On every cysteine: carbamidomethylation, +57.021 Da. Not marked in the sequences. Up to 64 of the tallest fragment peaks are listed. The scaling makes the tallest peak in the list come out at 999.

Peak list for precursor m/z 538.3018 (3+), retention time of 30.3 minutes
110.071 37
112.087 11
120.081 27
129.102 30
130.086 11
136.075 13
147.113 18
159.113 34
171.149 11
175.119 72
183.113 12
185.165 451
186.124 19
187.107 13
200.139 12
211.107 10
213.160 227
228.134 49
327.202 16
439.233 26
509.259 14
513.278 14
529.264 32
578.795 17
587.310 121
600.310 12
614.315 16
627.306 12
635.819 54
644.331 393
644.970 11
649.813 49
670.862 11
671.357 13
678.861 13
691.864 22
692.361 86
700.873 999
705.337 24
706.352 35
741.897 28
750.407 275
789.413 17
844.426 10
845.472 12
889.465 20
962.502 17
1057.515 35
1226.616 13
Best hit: IVINVGGVRHETYR
Certainty: secure, 99%
Modifications: none
Chemical formula: C71H117N23O20
Calculated monoisotopic mass: 1611.8845 Da
Explained intensity: 86%
Bonds covered: 7 of 13
Observed mass: 1611.884 Da
Order not fixed by the main ion series: V5-R9, H10-E11, T12-Y13
Ion assignments: y1 = 175.119 | y3 = 439.233 | y5 = 705.337 | y10^2 = 587.310 | y11^2 = 644.331 | y12^2 = 700.873 | y13^2 = 750.407 | b2 = 213.160 | y9-17 = 1057.515 | y9-17^2 = 529.264 | y10-17^2 = 578.795 | y11-17^2 = 635.819 | y12-18^2 = 691.864 | y12-17^2 = 692.361 | y13-17^2 = 741.897 | a2 = 185.165 | int IN-28 = 200.139 | int IN = 228.134 | int VIN = 327.202 | H immonium = 110.071 | R-17 immonium = 112.087 | Y immonium = 136.075

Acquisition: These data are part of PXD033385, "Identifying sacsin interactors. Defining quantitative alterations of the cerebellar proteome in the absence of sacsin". Species in the dataset: Homo sapiens and Mus musculus. Sample details: strain: C57BL/6; material: cerebellum; genotype: wild type; extract: whole tissue lysate (8 M urea); method: Orbitrap Exploris 480. Protease: trypsin. The technique used to fragment the peptides was HCD.